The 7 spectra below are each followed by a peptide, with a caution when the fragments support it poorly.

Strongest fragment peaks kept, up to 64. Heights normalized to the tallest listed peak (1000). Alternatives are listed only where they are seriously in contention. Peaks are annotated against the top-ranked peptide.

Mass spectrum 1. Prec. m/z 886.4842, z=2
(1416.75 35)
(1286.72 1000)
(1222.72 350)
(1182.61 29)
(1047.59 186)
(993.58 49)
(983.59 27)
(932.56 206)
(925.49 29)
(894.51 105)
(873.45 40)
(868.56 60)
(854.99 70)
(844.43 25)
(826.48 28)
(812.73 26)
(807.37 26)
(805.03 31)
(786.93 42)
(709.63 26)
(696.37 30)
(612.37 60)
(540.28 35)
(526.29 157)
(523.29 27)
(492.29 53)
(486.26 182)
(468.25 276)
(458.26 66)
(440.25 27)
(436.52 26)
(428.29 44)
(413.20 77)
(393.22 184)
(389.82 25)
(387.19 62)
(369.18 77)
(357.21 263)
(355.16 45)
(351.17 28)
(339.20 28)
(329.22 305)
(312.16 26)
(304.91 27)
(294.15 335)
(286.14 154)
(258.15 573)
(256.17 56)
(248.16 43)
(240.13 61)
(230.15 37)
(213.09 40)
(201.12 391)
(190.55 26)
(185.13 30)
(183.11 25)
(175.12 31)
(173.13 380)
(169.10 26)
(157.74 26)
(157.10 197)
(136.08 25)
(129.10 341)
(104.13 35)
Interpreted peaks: 294.15 -> y2 +M[+15.9949]K; 393.22 -> y3 +V; 492.29 -> y4 +V; 932.56 -> y9; 1047.59 -> y10 +D; 1286.72 -> y13 +PAA; 201.12 -> b2 +TV; 258.15 -> b3 +G; 357.21 -> b4 +V; 486.26 -> b5 +E; 129.10 -> y1-H2O; 428.29 -> y4-CH4SO; 868.56 -> y9-CH4SO; 983.59 -> y10-CH4SO; 1222.72 -> y13-CH4SO; 183.11 -> b2-H2O; 240.13 -> b3-H2O; 339.20 -> b4-H2O; 468.25 -> b5-H2O; 173.13 -> a2; 230.15 -> a3; 329.22 -> a4; 458.26 -> a5; 157.10 -> internal VG; 169.10 -> internal PA; 256.17 -> internal VGV; 286.14 -> internal GVE; 355.16 -> internal PAAD; 369.18 -> internal EPAA; 540.28 -> internal PAADGK
Best hit: TVGVEPAADGKGVVVVM[+15.9949]K
Estimated confidence: 99%
Precursor error: -0.6 ppm; Share of listed intensity explained: 81%; From protein: Large ribosomal subunit protein eL28 (Rpl28, P41105); Position in protein: 48-65

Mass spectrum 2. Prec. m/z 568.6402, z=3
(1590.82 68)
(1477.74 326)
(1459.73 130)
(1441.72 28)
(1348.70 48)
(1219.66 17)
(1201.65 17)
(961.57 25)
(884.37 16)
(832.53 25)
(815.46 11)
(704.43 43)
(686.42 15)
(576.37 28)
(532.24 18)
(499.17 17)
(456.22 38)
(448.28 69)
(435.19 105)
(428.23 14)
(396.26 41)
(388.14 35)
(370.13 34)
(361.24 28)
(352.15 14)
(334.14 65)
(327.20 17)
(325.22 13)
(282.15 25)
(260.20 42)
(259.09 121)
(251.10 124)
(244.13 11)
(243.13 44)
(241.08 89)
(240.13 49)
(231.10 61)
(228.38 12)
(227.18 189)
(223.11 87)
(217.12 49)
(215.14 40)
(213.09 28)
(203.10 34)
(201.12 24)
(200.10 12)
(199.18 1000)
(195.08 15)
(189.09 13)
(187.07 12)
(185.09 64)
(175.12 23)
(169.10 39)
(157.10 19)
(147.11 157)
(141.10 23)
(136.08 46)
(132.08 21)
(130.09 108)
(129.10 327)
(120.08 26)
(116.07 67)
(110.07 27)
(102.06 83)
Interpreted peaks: 147.11 -> y1 +K; 260.20 -> y2 +L; 361.24 -> y3 +T; 448.28 -> y4 +S; 576.37 -> y5 +K; 704.43 -> y6 +Q; 832.53 -> y7 +K; 961.57 -> y8 +E; 1219.66 -> y10 +EE; 1348.70 -> y11 +E; 1477.74 -> y12 +E; 1590.82 -> y13 +I; 227.18 -> b2 +LI; 129.10 -> y1-H2O; 130.09 -> y1-NH3; 686.42 -> y6-H2O; 1201.65 -> y10-H2O; 1459.73 -> y12-H2O; 199.18 -> a2; 189.09 -> internal ST; 215.14 -> internal TL; 231.10 -> internal EE-CO; 241.08 -> internal EE-H2O; 243.13 -> internal IE; 259.09 -> internal EE; 370.13 -> internal EEE-H2O; 388.14 -> internal EEE; 102.06 -> Imm-E
Best hit: LIEEEEEKQKSTLK
Estimated confidence: 99%
Precursor error: -0.1 ppm; Share of listed intensity explained: 72%; From protein: Nucleolar protein 10 (Nol10, Q5RJG1); Position in protein: 457-470

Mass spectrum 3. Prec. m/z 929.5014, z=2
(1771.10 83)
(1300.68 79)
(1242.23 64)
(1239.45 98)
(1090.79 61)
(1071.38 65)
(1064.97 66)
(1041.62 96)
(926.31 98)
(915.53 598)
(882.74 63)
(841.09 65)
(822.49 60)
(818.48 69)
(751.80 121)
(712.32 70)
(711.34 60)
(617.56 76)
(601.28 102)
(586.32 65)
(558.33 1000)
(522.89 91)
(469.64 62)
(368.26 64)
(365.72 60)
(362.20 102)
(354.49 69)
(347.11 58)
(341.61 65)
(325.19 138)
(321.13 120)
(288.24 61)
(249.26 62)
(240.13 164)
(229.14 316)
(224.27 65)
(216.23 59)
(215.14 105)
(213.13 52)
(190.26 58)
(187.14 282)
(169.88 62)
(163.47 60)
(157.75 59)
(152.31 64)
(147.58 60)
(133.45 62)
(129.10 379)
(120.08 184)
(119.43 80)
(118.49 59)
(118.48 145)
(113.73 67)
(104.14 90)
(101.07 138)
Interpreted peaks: 362.20 -> y3 +QSK; 558.33 -> y5 +PV; 818.48 -> y7 +LF; 915.53 -> y8 +P; 215.14 -> b2 +TL; 586.32 -> b5 +QKD; 1300.68 -> b11; 129.10 -> y1-H2O; 325.19 -> b3-H2O; 187.14 -> a2; 101.07 -> Imm-Q; 120.08 -> Imm-F
Best hit: TLQKDEDIPLFPVQSK
Estimated confidence: 90%
Precursor error: -0.1 ppm; Share of listed intensity explained: 47%; From protein: ATP-dependent RNA helicase DDX24 (Ddx24, Q9ESV0); Position in protein: 705-720

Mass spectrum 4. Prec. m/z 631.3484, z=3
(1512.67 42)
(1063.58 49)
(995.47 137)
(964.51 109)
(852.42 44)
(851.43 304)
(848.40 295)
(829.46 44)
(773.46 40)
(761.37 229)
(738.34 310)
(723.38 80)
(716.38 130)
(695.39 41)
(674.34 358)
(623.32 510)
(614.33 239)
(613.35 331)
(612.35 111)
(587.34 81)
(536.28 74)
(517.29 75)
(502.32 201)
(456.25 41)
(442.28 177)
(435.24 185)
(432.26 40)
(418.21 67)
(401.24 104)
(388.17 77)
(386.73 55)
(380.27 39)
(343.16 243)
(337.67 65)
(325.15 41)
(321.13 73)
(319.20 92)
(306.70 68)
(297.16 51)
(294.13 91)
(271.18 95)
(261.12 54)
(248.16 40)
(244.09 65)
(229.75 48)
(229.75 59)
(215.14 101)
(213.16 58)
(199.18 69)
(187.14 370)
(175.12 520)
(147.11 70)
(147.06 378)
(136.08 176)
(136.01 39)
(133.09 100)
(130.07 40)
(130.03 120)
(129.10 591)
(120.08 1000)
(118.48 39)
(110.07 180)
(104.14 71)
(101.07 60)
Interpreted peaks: 175.12 -> y1 +R; 435.24 -> y3 +PY; 536.28 -> y4 +T; 623.32 -> y5 +S; 738.34 -> y6 +D; 851.43 -> y7 +I; 964.51 -> y8 +L; 1063.58 -> y9 +V; 215.14 -> b2 +TL; 716.38 -> b6; 829.46 -> b7 +I; 418.21 -> y3-NH3; 187.14 -> a2; 388.17 -> internal NC[+57.0215]I; 136.08 -> Imm-Y
Best hit: TLVKNC[+57.0215]IVLIDSTPYR
Estimated confidence: 99%
Precursor error: -0.2 ppm; Share of listed intensity explained: 31%; From protein: Small ribosomal subunit protein eS8 (Rps8, P62242); Position in protein: 95-110

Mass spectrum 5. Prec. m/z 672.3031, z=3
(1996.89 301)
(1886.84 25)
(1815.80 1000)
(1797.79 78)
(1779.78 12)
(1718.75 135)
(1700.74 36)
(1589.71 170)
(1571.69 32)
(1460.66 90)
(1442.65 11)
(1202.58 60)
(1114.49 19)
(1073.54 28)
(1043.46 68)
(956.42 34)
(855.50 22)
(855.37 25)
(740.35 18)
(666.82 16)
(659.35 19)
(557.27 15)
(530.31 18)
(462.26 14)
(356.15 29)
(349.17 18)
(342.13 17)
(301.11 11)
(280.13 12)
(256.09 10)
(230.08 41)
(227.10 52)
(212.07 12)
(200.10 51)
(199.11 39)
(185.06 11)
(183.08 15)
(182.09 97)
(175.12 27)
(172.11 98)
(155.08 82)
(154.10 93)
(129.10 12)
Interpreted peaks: 175.12 -> y1 +R; 530.31 -> y4 +QLN; 659.35 -> y5 +E; 1073.54 -> y8 +REE; 1202.58 -> y9 +E; 1460.66 -> y11 +EE; 1589.71 -> y12 +E; 1718.75 -> y13 +E; 1815.80 -> y14 +P; 1886.84 -> y15 +A; 200.10 -> b2 +QA; 1442.65 -> y11-H2O; 1571.69 -> y12-H2O; 1700.74 -> y13-H2O; 1797.79 -> y14-H2O; 182.09 -> b2-H2O; 183.08 -> b2-NH3; 280.13 -> b3-NH3; 172.11 -> a2; 199.11 -> internal PE-CO; 227.10 -> internal PE; 356.15 -> internal PEE
Best hit: QAPEEEEEREEEQLNR
Estimated confidence: 99%
Precursor error: -0.0 ppm; Share of listed intensity explained: 71%; From protein: pre-rRNA 2'-O-ribose RNA methyltransferase FTSJ3 (Ftsj3, Q9DBE9); Position in protein: 353-368

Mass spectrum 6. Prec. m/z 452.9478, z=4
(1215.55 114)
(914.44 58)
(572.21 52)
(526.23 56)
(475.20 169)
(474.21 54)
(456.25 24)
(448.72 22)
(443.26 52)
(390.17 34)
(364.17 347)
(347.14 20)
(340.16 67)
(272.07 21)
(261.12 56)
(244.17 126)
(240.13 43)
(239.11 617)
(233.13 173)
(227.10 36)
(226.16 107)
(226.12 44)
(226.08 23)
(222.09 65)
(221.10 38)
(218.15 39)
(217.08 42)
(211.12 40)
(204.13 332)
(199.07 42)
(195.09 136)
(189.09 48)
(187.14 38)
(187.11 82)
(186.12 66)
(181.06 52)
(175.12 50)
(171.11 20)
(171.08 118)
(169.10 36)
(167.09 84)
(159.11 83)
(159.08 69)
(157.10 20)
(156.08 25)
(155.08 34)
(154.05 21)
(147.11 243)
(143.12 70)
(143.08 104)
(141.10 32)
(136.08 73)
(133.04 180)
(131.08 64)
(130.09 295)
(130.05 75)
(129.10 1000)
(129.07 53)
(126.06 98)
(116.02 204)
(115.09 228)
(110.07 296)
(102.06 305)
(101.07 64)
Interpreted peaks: 147.11 -> y1 +K; 204.13 -> y2 +G; 364.17 -> y3 +C[+57.0215]; 239.11 -> b2 +TH; 340.16 -> b3 +T; 526.23 -> b5 +GE; 914.44 -> b8 +KPY; 129.10 -> y1-H2O; 130.09 -> y1-NH3; 186.12 -> y2-H2O; 187.11 -> y2-NH3; 347.14 -> y3-NH3; 474.21 -> y4-H2O; 475.20 -> y4-NH3; 221.10 -> b2-H2O; 448.72 -> b8-H2O++; 211.12 -> a2; 390.17 -> internal PYE; 101.07 -> Imm-Q; 102.06 -> Imm-E; 110.07 -> Imm-H; 133.04 -> Imm-C(cam); 136.08 -> Imm-Y
Best hit: THTGEKPYEC[+57.0215]NQC[+57.0215]GK
Estimated confidence: 85%
Also possible: THTGEKPYNC[+57.0215]QEC[+57.0215]GK (prob. 10%)
More than one sequence is compatible with the scan.
Precursor error: +0.2 ppm; Share of listed intensity explained: 61%

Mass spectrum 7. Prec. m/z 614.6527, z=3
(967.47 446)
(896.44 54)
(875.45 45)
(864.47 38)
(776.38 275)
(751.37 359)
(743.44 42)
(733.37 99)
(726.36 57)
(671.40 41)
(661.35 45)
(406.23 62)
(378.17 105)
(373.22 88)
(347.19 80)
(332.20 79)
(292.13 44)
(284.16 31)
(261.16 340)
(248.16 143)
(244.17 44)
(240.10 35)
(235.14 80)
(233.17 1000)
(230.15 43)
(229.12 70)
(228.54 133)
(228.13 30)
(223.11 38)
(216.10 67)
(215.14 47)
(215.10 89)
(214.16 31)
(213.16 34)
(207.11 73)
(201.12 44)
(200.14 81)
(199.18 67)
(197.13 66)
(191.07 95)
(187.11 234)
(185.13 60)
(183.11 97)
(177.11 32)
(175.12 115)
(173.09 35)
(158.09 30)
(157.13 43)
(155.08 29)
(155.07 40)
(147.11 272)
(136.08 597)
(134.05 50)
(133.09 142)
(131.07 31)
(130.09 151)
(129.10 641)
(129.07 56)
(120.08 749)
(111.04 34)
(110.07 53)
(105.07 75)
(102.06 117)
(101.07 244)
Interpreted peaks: 147.11 -> y1 +K; 244.17 -> y2 +P; 228.13 -> y4++ +NP; 201.12 -> b2 +TV; 751.37 -> b13++; 129.10 -> y1-H2O; 130.09 -> y1-NH3; 183.11 -> b2-H2O; 284.16 -> b3-H2O; 101.07 -> Imm-Q; 102.06 -> Imm-E
Best hit: TVTVKEDQVMQQNPPK
Estimated confidence: 30%
Also possible: none of these (prob. 70%)

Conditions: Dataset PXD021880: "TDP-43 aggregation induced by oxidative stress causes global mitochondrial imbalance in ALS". Source species: Mus musculus. The digestion used trypsin. Instrument | Q Exactive HF. These are deconvoluted peaks, so an ion of higher charge, the precursor included, can appear at its 1+ m/z.